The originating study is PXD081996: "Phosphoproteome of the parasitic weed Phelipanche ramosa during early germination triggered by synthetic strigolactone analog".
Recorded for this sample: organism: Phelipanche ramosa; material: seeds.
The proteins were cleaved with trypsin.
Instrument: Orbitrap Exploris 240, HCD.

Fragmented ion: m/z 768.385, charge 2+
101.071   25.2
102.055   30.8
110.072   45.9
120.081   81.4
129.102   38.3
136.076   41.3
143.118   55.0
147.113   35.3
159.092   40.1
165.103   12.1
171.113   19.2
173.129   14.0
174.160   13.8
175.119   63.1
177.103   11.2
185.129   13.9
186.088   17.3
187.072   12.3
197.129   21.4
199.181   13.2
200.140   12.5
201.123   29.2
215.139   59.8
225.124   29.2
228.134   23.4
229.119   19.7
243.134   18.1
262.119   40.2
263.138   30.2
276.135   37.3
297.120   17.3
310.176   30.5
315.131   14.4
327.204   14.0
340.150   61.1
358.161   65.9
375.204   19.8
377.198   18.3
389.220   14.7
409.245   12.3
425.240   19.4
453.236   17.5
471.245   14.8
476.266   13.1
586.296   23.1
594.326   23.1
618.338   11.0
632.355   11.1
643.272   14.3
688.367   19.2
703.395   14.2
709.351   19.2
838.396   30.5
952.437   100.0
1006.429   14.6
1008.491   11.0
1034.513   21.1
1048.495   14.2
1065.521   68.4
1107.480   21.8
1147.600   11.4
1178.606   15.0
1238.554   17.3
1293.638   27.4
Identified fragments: {"147.113": "y1 +K", "310.176": "y2 +Y", "409.245": "y3 +V", "594.326": "y5 +AN", "709.351": "y6 +D", "838.396": "y7 +E", "952.437": "y8 +N", "1065.521": "y9 +L", "1178.606": "y10 +L", "1293.638": "y11 +D", "243.134": "b2 +EL", "358.161": "b3 +D", "471.245": "b4 +L", "129.102": "y1-H2O", "1048.495": "y9-NH3", "225.124": "b2-H2O", "340.150": "b3-H2O", "453.236": "b4-H2O", "102.055": "a1", "215.139": "a2", "186.088": "AN internal", "187.072": "DA internal", "200.140": "LN-CO internal", "201.123": "LD-CO internal", "228.134": "LN internal", "229.119": "LD internal", "263.138": "VY internal", "136.076": "immonium Y"}
Ranked matches:
1) ELDLLNEDANVYK 99%
Modified residues: none | Elemental formula: C67H106N16O25 | Calculated monoisotopic mass: 1534.7515 Da | Bonds covered: 10 of 12 | Observed mass: 1534.755 Da